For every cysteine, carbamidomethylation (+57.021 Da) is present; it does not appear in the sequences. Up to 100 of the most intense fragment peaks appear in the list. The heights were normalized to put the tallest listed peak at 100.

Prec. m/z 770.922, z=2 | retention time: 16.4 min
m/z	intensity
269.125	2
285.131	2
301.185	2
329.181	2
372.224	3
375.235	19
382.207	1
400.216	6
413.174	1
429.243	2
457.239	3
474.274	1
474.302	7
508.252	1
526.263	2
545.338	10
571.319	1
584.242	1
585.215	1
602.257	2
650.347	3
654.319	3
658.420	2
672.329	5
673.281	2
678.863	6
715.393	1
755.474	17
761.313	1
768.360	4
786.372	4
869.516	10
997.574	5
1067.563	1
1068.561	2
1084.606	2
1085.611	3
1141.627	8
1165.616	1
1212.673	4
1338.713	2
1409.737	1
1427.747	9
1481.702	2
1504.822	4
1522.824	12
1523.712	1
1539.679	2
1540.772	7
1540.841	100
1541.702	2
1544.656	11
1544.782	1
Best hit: IAGSAGSQNPIAVSLR (almost certain, 99%)
Calculated mass: 1539.8369 Da
Intensity explained: 79%
Fragment assignments: {"prec": 1540.841, "y3": 375.235, "y7": 755.474, "y5": 545.338, "y8": 869.516, "y15": 1427.747, "y11": 1141.627, "y4": 474.302, "y14^2+": 678.863, "b5": 400.216, "y9": 997.574, "b8": 672.329, "b9": 786.372, "y12": 1212.673, "b9-H2O": 768.360, "a5": 372.224, "b8-H2O": 654.319, "b6": 457.239, "y13^2+": 650.347, "b7-H2O": 526.263, "y14-H2O": 1338.713, "b4": 329.181, "a6": 429.243, "y6": 658.420, "y10": 1084.606, "a4": 301.185, "b5-H2O": 382.207, "y11^2+": 571.319, "y15-H2O": 1409.737}

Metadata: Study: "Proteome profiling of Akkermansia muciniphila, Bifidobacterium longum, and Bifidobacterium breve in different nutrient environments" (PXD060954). The analysed material came from Akkermansia muciniphila ATCC BAA-835. Sample conditions: strain: ATCC BAA-835; treatment: monoculture; medium: BHI base medium; material: cell pellet; time: 24 h. Proteins were subjected to digestion with trypsin. The instrument in this experiment was timsTOF Pro.